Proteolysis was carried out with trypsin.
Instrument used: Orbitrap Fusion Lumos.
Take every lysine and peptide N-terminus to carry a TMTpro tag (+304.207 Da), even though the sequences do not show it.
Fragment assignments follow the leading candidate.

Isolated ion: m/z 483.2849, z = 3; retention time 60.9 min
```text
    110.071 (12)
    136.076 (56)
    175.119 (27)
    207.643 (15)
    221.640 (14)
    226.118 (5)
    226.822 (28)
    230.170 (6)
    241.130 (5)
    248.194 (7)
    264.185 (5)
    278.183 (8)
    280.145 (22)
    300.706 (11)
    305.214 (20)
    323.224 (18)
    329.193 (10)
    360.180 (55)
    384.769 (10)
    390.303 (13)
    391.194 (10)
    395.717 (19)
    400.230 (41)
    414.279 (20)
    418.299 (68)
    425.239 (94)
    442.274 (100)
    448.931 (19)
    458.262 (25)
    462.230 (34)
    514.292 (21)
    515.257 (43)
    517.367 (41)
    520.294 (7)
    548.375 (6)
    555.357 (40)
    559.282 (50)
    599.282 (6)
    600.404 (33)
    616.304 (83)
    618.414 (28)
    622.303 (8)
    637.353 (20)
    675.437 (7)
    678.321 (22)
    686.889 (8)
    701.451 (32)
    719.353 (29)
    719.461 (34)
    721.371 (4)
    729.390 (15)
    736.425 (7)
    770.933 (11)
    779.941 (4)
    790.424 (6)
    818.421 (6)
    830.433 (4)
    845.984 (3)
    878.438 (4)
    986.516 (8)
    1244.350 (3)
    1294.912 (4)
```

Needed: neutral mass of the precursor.
1446.833 Da = 3 × (m/z − 1.00728).

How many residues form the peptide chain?
11 residues long.

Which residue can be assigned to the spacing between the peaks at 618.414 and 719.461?
Between the peaks lies a gap of 101.047, matching threonine (T), for which the residue mass is 101.048.

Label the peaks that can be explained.
175.119 → y1
226.118 → internal-GPA
280.145 → y5++
305.214 → tag ion
390.303 → a1
391.194 → y3
418.299 → b1
462.230 → y4
517.367 → b2
559.282 → y5
599.282 → y6-NH3
600.404 → b3-H2O
616.304 → y6
618.414 → b3
701.451 → b4-H2O
719.461 → b4
729.390 → y7
830.433 → y8

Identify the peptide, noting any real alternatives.
* IVTTLGPATDR - secure, 99%

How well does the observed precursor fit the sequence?
Calculation gives m/z 483.2862, hence an error of -2.6 ppm.

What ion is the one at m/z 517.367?
The peak at m/z 517.367 comes from b2, that is, the first 2 residues (IV), charge 1+.